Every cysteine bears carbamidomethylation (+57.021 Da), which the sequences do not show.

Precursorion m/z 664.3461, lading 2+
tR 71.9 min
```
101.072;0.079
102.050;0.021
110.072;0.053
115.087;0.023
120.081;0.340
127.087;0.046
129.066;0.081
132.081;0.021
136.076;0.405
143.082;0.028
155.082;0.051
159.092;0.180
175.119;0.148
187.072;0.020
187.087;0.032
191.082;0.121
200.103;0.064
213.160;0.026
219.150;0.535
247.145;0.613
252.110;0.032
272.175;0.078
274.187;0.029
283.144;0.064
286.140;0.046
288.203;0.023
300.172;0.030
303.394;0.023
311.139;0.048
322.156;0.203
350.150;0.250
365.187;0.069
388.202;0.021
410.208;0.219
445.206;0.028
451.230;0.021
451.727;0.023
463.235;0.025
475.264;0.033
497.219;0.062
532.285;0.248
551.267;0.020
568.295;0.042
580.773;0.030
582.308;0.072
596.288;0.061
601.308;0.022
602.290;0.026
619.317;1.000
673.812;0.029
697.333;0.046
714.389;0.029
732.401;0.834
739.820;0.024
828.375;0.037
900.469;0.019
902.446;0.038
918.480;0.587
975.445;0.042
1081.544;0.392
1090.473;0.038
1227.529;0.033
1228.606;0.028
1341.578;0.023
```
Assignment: VFYWISGSNVR (confidence 0.99)
Mods: none
Molecular formula: C63H90N16O16
Theoretical neutral mass: 1326.6721 Da
Share of listed intensity explained: 83%
Observed mass: 1326.678 Da
Residues whose order the peaks leave open: S8-N9
Fragment assignments:
m/z 175.119: y1 +R
m/z 274.187: y2 +V
m/z 475.264: y4 +SN
m/z 532.285: y5 +G
m/z 619.317: y6 +S
m/z 732.401: y7 +I
m/z 918.480: y8 +W
m/z 1081.544: y9 +Y
m/z 1228.606: y10 +F
m/z 247.145: b2 +VF
m/z 410.208: b3 +Y
m/z 596.288: b4 +W
m/z 601.308: y6-H2O
m/z 602.290: y6-NH3
m/z 714.389: y7-H2O
m/z 900.469: y8-H2O
m/z 451.230: y8-NH3++
m/z 219.150: a2
m/z 568.295: a4
m/z 272.175: int(WI-CO)
m/z 283.144: int(FY-CO)
m/z 300.172: int(WI)
m/z 311.139: int(FY)
m/z 322.156: int(YW-CO)
m/z 350.150: int(YW)
m/z 463.235: int(YWI)
m/z 497.219: int(FYW)
m/z 120.081: immonium F
m/z 136.076: immonium Y
m/z 159.092: immonium W
Probably mixed in: GAAAELHNHDFMDMIYR [z=3] - b2 129.066, b3 200.103, y4 582.308, y5 697.333, y6 828.375, y7 975.445, y8 1090.473, y9 1227.529, y10 1341.578

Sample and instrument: The sample is from Methanococcus maripaludis. Recorded for this sample: strain: JJ (DSM 2067); genome: CP026606; material: cells; medium: McSe medium. The peptides come from proteins digested with trypsin. Precursors were fragmented using HCD; instrument: Q Exactive.